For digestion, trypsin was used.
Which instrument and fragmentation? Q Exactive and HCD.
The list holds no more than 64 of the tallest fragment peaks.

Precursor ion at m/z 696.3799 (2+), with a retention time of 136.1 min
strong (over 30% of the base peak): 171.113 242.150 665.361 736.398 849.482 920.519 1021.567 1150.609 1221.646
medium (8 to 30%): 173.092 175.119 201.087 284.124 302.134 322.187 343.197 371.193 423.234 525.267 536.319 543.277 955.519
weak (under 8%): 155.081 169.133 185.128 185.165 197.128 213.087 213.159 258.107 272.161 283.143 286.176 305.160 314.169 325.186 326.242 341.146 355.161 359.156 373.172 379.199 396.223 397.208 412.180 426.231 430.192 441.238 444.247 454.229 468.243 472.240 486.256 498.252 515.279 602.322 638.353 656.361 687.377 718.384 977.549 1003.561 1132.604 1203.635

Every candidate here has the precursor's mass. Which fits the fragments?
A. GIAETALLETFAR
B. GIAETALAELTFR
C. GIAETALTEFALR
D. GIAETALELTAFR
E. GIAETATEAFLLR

B fits best.

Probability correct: 0.99
Explained peaks: internal TA-H2O = 155.081, b2 = 171.113, internal TA = 173.092, y1 = 175.119, internal IA = 185.128, internal AE = 201.087, b3 = 242.150, internal AET-H2O = 284.124, internal TAL = 286.176, internal AET = 302.134, y2-NH3 = 305.160, internal IAE = 314.169, y2 = 322.187, a4 = 343.197, b4 = 371.193, internal AETA = 373.172, y3 = 423.234, a5 = 444.247, b5-H2O = 454.229, b5 = 472.240, a6 = 515.279, b6-H2O = 525.267, y4 = 536.319, b6 = 543.277, y11-H2O²⁺ = 602.322, b7-H2O = 638.353, b7 = 656.361, y5 = 665.361, precursor-H2O²⁺ = 687.377, y6-H2O = 718.384, y6 = 736.398, y7 = 849.482, y8 = 920.519, y9-H2O = 1003.561, y9 = 1021.567, y10-H2O = 1132.604, y10 = 1150.609, y11-H2O = 1203.635, y11 = 1221.646